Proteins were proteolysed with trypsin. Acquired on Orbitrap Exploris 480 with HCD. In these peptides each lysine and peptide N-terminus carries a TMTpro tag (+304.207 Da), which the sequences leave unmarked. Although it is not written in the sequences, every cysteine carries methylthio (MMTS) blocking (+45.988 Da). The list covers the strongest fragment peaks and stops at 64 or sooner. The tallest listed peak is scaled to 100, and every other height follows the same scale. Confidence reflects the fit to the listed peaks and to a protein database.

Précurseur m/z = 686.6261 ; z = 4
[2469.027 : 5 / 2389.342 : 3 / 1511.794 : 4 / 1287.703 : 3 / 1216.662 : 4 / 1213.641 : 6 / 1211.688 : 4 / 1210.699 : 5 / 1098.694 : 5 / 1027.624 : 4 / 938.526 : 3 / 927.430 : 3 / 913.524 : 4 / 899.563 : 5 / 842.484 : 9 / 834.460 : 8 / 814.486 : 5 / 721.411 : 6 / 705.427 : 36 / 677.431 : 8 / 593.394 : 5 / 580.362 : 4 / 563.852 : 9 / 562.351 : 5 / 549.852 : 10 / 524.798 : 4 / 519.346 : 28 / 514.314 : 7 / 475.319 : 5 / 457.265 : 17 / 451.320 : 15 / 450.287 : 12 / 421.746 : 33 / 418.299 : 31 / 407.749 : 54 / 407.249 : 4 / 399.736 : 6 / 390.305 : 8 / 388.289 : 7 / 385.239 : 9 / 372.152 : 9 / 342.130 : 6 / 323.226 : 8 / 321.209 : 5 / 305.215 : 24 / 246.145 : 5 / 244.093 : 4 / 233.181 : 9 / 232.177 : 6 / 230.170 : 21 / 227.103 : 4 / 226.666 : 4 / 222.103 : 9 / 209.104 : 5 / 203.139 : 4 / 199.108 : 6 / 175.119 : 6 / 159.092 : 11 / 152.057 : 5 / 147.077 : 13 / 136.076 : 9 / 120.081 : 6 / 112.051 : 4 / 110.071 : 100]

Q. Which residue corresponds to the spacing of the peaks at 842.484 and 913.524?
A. Here the gap is 71.040, a match for alanine (A) with its residue mass of 71.037.

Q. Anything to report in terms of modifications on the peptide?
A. No.

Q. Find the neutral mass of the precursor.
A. Neutral mass = 4 × (m/z − 1.00728) = 2742.475 Da.

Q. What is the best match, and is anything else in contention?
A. LTWHAYPEDAENKEK
Posterior probability: 99%

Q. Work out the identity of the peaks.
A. 110.071 (imm. H) | 136.076 (imm. Y) | 159.092 (imm. W) | 199.108 (int PE-CO) | 209.104 (int HA) | 227.103 (int PE) | 244.093 (int EN) | 305.215 (cleaved tag) | 342.130 (int PED) | 390.305 (a1+) | 418.299 (b1+) | 421.746 (b4++) | 451.320 (y1+) | 457.265 (b5++) | 519.346 (b2+) | 562.351 (y2-H2O+) | 563.852 (y4++) | 580.362 (y2+) | 677.431 (a3+) | 705.427 (b3+) | 721.411 (y7++) | 814.486 (a4+) | 834.460 (y9++) | 842.484 (b4+) | 913.524 (b5+)

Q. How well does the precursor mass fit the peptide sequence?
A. The theoretical value, m/z 686.6272, yields a relative error of -1.7 ppm.

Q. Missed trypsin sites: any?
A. Missed after K13; count 1.

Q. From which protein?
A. Chromobox protein homolog 5 (CBX5, P45973), residues 172 to 186.